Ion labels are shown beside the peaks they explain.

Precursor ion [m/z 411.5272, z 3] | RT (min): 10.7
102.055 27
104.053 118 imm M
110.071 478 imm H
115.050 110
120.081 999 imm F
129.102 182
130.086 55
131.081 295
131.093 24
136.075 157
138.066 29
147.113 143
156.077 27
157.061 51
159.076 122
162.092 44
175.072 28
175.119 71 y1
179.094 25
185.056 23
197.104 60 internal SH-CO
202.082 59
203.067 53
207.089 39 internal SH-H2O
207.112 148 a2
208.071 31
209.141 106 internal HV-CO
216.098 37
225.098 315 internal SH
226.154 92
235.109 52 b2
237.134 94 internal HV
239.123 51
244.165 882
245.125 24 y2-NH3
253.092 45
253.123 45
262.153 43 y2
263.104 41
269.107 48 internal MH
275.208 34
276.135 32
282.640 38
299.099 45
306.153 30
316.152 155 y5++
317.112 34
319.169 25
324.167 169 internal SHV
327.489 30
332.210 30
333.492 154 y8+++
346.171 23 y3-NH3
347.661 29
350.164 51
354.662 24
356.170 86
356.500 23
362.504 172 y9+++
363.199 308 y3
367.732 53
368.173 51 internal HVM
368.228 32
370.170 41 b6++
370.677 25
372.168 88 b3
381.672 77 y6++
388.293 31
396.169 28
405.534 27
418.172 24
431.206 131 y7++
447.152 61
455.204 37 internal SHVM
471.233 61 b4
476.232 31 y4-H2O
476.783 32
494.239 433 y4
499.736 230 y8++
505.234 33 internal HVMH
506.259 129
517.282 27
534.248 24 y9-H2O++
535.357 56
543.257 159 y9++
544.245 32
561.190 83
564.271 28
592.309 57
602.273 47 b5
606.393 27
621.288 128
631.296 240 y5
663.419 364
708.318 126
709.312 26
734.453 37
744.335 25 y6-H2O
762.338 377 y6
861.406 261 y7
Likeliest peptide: FSHVMHMTSR
Match confidence: 0.99
Runners-up: none found
Calculated mass: 1231.5590 Da
Matched intensity: 56%
Bond coverage: 9 of 9
Protein: Anthranilate synthase (Amuc_1531, B2ULG5)
Position in protein: 334-343
Measured neutral mass: 1231.560 Da
Further peaks fit a co-eluting peptide: GGSDFDPK (2+, m/z 411.69): b2 115.050, y1 147.113, b3 202.082, y2 244.165, b4 317.112, y4 506.259, y5 621.288, y6 708.318

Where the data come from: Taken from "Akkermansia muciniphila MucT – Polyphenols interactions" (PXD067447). The biological material was derived from Akkermansia muciniphila ATCC BAA-835. Recorded for this sample: strain: MucT (ATCC BAA-835); material: cells; medium: basal medium; treatment: vehicle control; time: 21 h. Protease used: trypsin. MS/MS on Orbitrap Exploris 480, fragmentation by HCD.